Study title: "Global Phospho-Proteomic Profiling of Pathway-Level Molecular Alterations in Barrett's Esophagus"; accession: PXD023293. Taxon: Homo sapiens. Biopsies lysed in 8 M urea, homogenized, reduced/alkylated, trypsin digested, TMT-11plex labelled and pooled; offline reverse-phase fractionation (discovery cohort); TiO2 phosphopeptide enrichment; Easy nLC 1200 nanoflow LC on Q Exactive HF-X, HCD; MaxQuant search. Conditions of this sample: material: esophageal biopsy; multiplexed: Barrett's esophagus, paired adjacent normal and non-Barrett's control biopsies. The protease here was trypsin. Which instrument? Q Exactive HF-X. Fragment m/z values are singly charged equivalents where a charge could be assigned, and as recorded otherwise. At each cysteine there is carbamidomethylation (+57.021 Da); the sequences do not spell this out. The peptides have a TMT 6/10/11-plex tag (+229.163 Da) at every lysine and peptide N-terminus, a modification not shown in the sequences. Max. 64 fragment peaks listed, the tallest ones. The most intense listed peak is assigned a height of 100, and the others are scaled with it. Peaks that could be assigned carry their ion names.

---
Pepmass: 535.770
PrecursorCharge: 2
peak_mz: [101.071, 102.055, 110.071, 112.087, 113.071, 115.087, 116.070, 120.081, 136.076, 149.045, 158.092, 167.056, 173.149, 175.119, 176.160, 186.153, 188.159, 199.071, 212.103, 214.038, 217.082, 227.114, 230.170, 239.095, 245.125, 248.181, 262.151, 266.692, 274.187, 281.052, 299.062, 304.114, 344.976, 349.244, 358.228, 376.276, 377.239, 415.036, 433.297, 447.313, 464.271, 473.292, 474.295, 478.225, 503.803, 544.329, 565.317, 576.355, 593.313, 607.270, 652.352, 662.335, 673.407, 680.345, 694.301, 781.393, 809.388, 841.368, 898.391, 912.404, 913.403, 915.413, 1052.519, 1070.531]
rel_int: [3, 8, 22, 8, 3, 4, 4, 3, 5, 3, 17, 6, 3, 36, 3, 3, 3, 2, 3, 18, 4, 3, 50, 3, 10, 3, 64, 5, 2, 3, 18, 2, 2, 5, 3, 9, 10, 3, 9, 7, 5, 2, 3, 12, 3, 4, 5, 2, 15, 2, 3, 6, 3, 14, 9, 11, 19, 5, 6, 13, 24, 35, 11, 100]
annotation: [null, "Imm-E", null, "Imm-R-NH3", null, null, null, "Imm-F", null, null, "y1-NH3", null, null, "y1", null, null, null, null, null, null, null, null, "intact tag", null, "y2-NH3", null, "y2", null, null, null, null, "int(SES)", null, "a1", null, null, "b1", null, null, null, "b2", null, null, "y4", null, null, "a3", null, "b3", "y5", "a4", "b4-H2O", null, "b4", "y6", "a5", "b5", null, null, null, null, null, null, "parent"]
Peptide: FSESESR (0.98)
Modifications: only the fixed ones
Elemental formula: C42[13C]4H72N11[15N]O17
Explained intensity: 61%
Bonds covered: 6 of 6
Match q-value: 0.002
Protein match: Uncharacterized protein KIAA1671 (KIAA1671, Q9BY89)